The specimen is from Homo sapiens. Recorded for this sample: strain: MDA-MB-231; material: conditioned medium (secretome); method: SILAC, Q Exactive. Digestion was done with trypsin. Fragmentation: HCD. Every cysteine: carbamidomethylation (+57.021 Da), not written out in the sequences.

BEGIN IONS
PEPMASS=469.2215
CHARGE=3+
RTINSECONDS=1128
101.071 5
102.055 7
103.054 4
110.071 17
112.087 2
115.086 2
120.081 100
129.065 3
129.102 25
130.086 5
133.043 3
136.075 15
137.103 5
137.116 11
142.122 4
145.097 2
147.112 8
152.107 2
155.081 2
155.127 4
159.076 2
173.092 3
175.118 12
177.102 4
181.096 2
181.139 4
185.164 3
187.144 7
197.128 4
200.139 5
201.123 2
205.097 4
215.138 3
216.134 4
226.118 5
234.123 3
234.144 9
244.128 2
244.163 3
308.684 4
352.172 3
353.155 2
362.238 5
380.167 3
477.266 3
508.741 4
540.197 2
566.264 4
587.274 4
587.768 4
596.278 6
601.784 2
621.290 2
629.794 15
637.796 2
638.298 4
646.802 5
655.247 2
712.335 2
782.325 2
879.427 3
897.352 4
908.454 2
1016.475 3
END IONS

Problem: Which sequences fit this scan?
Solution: FGGQHCEIDKSK
Conf.: 0.99

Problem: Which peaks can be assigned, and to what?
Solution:
120.081: F immonium
129.102: y1-H2O
110.071: H immonium
629.794: y11^2
234.144: y2
147.112: y1
102.055: E immonium
101.071: Q immonium
130.086: y1-NH3
362.238: y3
216.134: y2-H2O
177.102: a2
205.097: b2
508.741: y8^2
477.266: y4
879.427: y7
133.043: C(cam) immonium
1016.475: y8
234.123: a3
380.167: int. GGQH
244.128: int. DK

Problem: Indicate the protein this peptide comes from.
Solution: Urokinase-type plasminogen activator (PLAU, P00749), residues 57 to 68.

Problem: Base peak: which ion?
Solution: The ion at m/z 120.081 is F immonium, corresponding to the immonium ion of phenylalanine.